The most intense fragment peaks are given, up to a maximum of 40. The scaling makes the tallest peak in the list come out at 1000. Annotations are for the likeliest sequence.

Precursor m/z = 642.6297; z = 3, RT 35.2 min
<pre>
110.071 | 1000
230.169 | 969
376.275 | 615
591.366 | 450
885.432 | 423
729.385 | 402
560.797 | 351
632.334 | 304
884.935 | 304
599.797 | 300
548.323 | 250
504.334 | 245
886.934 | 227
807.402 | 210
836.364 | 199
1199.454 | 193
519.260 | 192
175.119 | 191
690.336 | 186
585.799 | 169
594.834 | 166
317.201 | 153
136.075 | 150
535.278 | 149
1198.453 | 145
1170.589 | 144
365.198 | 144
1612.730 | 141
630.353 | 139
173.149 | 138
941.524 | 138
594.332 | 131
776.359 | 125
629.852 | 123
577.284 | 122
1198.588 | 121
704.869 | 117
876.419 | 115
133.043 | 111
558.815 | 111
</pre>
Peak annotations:
376.275 → y1
504.334 → y2
591.366 → y3
317.201 → b1
577.284 → b3
836.364 → b6
1198.453 → b9
110.071 → imm. H
133.043 → imm. C(cam)
230.169 → whole tag
1199.454 → b9 isotope
Peptide: (+229.16)-SMEGSDC(+57.02)SDHSQK(+229.16)
Chance of being right: 99%
Molecular formula: C70[13C]8H126N20[15N]2O30S2 | Precursor error: +0.6 ppm | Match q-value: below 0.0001

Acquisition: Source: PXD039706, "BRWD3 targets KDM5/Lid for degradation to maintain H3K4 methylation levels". Organism(s): Drosophila melanogaster. Conditions of this sample: material: embryos; time: 18-24 h after egg laying; extract: anti-HA immunoprecipitation; mixed conditions: BRWD3-HA IP and Oregon-R control IP, 3 replicates each. Protease used: trypsin. Instrument: Orbitrap Fusion, HCD.